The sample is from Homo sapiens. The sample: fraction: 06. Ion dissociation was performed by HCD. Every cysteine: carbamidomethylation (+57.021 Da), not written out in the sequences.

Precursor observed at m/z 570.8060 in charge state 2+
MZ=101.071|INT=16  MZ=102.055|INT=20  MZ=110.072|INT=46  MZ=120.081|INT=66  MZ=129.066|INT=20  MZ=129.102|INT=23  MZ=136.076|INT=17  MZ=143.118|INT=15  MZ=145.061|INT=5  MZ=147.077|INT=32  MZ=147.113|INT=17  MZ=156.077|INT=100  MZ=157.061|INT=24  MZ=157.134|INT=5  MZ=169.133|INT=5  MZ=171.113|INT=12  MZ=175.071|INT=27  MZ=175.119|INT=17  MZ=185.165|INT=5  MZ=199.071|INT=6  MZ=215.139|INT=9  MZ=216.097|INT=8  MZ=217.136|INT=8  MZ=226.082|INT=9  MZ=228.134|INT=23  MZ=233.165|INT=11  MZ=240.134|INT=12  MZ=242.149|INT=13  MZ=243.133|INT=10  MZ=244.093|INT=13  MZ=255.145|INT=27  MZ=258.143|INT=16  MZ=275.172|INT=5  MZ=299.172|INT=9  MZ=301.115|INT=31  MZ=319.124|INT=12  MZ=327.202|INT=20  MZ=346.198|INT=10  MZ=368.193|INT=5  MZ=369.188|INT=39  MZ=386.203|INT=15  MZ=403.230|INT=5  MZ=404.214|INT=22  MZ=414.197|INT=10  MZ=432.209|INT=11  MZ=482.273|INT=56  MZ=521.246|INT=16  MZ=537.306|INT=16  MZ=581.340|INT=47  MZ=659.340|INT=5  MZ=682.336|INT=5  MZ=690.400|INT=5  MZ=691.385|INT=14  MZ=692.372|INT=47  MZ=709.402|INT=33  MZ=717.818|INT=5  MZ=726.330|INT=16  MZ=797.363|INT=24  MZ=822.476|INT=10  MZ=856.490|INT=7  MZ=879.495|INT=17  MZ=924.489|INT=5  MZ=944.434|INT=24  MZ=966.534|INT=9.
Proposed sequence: SSSGLQVLNVH
Confidence in the match: 0.99
Chemical formula: C48H81N15O17
Calculated mass: 1139.5935 Da
Error: +3.5 ppm
Intensity explained: 64%
Bond coverage: 8 of 10
From protein: Diamine oxidase [copper-containing] (AOC1, P19801)
Protein positions: 330-340
Organism: Homo sapiens
Order not shown by the fragments: S3-G4
Interpreted peaks:
MZ=101.071|INT=16 [Q immonium]  MZ=102.055|INT=20 [n/a]  MZ=110.072|INT=46 [H immonium]  MZ=120.081|INT=66 [n/a]  MZ=129.066|INT=20 [n/a]  MZ=129.102|INT=23 [n/a]  MZ=136.076|INT=17 [n/a]  MZ=143.118|INT=15 [internal GL-28]  MZ=145.061|INT=5 [internal SG]  MZ=147.077|INT=32 [a2]  MZ=147.113|INT=17 [n/a]  MZ=156.077|INT=100 [y1]  MZ=157.061|INT=24 [b2-18]  MZ=157.134|INT=5 [n/a]  MZ=169.133|INT=5 [n/a]  MZ=171.113|INT=12 [internal GL]  MZ=175.071|INT=27 [b2]  MZ=175.119|INT=17 [n/a]  MZ=185.165|INT=5 [n/a]  MZ=199.071|INT=6 [n/a]  MZ=215.139|INT=9 [n/a]  MZ=216.097|INT=8 [n/a]  MZ=217.136|INT=8 [n/a]  MZ=226.082|INT=9 [n/a]  MZ=228.134|INT=23 [internal QV]  MZ=233.165|INT=11 [n/a]  MZ=240.134|INT=12 [internal SGL-18]  MZ=242.149|INT=13 [internal LQ]  MZ=243.133|INT=10 [n/a]  MZ=244.093|INT=13 [b3-18]  MZ=255.145|INT=27 [y2]  MZ=258.143|INT=16 [internal SGL]  MZ=275.172|INT=5 [n/a]  MZ=299.172|INT=9 [internal GLQ]  MZ=301.115|INT=31 [b4-18]  MZ=319.124|INT=12 [b4]  MZ=327.202|INT=20 [internal VLN]  MZ=346.198|INT=10 [n/a]  MZ=368.193|INT=5 [n/a]  MZ=369.188|INT=39 [y3]  MZ=386.203|INT=15 [internal SGLQ]  MZ=403.230|INT=5 [y7-17(2+)]  MZ=404.214|INT=22 [a5]  MZ=414.197|INT=10 [b5-18]  MZ=432.209|INT=11 [b5]  MZ=482.273|INT=56 [y4]  MZ=521.246|INT=16 [n/a]  MZ=537.306|INT=16 [n/a]  MZ=581.340|INT=47 [y5]  MZ=659.340|INT=5 [b7]  MZ=682.336|INT=5 [n/a]  MZ=690.400|INT=5 [n/a]  MZ=691.385|INT=14 [n/a]  MZ=692.372|INT=47 [y6-17]  MZ=709.402|INT=33 [y6]  MZ=717.818|INT=5 [n/a]  MZ=726.330|INT=16 [n/a]  MZ=797.363|INT=24 [n/a]  MZ=822.476|INT=10 [y7]  MZ=856.490|INT=7 [n/a]  MZ=879.495|INT=17 [n/a]  MZ=924.489|INT=5 [n/a]  MZ=944.434|INT=24 [n/a]  MZ=966.534|INT=9 [y9].